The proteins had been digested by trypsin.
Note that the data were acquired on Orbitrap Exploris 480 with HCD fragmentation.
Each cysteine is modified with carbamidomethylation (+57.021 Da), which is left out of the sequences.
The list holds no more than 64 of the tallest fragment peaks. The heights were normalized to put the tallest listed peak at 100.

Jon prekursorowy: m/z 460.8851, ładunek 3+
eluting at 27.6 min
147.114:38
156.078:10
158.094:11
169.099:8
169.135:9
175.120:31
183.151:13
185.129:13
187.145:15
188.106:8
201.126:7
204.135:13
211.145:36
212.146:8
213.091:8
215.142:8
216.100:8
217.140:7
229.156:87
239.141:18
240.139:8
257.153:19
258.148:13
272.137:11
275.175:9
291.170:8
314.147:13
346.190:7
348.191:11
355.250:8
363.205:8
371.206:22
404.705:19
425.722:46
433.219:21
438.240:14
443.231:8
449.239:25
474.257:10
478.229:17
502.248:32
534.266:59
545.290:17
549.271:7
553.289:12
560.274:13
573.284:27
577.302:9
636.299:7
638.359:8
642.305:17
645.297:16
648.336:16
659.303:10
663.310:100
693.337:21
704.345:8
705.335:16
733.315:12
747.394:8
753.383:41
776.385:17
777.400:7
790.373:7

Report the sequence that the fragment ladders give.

Precursor neutral mass is 1379.633 Da (m/z 460.8851, charge state 3+).

Stepping through the y ions from the C-terminus, beginning from water plus a proton (19.018):
y1 147.114: +128.096 = K
y2 204.135: +57.021 = G
y3 291.170: +87.035 = S
y4 348.191: +57.021 = G
y5 449.239: +101.048 = T
y6 577.302: +128.063 = Q
y7 648.336: +71.034 = A
The whole peptide (MH+) lies 732.30 above the last y ion, matching residues not identified by this step

b series, read from the N-terminus, beginning at a proton (1.007):
b2 272.137: +271.130 = a mass that would fit D + R
b3 371.206: +99.069 = V
b4 502.248: +131.042 = M
b5 573.284: +71.036 = A
b6 733.315: +160.031 = C(+57.02)

These steps get as far as [271.130 Da]VMACAQTGSGK, leaving the gaps open.

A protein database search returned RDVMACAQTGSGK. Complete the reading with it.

Gap 271.130 -> RD (271.128)
The peptide's calculated mass is 1379.629 Da.

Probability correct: 0.99
Fragment ions:
- 147.114: y1
- 502.248: b4
- 573.284: b5
- 449.239: y5
- 371.206: b3
- 545.290: a5
- 648.336: y7
- 204.135: y2
- 560.274: y6-NH3
- 733.315: b6
- 272.137: b2
- 348.191: y4
- 577.302: y6
- 291.170: y3